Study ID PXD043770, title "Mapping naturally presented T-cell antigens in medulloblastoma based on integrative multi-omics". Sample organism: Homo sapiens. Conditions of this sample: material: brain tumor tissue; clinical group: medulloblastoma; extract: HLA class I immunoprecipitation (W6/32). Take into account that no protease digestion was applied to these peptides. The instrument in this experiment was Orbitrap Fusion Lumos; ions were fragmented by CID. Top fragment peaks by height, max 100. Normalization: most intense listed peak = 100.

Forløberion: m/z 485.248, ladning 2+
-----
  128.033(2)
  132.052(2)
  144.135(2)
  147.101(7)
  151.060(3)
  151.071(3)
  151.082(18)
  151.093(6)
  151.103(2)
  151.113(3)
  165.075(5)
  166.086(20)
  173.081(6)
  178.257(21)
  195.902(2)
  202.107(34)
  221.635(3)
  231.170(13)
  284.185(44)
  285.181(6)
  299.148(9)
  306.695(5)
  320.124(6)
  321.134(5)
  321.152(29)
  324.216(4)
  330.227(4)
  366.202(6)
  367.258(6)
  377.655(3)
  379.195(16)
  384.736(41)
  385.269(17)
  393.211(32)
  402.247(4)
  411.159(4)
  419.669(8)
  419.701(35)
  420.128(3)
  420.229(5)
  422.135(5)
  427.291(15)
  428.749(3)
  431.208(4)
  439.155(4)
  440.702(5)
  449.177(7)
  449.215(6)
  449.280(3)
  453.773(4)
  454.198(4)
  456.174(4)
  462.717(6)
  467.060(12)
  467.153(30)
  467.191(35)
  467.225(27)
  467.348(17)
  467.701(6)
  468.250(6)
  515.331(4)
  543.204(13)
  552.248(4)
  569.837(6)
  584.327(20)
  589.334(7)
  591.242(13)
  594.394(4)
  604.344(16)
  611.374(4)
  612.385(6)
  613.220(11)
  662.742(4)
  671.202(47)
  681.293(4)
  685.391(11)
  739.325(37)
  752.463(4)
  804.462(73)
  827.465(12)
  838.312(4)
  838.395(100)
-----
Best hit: DPENSPVVL (prob. 95%)
Mods: none
Formula: C42H68N10O16
Calculated monoisotopic mass: 968.4815 Da
Bond coverage: 4 of 8
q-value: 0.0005
Protein match: Lysosomal protective protein (CTSA, P10619)
Location: 72-80
Protein's organism: Homo sapiens
Order not fixed by the main ion series: D1-N4, P6-V7
Annotated peaks:
  231.17 y2
  427.29 y4
  456.17 b4
  543.20 b5
  739.33 b7
  838.40 b8